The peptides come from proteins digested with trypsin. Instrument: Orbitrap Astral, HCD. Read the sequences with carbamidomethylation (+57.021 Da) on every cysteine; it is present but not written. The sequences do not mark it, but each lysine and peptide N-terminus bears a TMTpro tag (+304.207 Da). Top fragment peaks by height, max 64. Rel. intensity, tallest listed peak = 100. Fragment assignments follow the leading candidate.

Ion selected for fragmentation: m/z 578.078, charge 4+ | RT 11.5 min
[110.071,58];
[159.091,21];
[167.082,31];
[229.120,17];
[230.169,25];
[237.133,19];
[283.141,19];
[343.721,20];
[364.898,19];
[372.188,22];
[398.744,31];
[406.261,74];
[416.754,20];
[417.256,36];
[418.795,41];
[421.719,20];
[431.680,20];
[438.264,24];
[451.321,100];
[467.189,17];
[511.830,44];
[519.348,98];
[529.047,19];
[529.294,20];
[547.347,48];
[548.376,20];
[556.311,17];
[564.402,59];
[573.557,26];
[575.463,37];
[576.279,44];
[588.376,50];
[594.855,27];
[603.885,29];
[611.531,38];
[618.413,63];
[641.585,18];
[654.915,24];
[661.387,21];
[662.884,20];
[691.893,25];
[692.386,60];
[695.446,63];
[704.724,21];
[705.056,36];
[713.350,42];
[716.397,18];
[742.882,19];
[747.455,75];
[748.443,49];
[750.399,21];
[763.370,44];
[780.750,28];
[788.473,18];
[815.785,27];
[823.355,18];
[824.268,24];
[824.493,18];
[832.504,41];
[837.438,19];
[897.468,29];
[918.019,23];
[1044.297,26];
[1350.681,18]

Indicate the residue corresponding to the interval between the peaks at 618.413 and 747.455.
Gap 129.042: glutamate (E), residue mass 129.043.

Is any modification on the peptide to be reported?
No, nothing to report.

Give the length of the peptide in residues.
It has 15 residues.

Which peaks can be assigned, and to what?
451.321 is y1 +K; 564.402 is y2 +L; 695.446 is y3 +M; 832.504 is y4 +H; 416.754 is y4 2+; 594.855 is y8 2+; 716.397 is y10 2+ +EN; 406.261 is b1 +T; 519.348 is b2 +I; 618.413 is b3 +V; 747.455 is b4 +E; 837.438 is y12-H2O 2+; 372.188 is int. NSGL; 110.071 is immonium H

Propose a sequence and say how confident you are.
TIVEMENSGLVHMLK [99%]

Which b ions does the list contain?
b1, b2, b3 and b4.

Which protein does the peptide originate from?
Cullin-3 (CUL3, Q13618), residues 275 to 289.

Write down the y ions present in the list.
y1, y2, y3, y4, y8 and y10.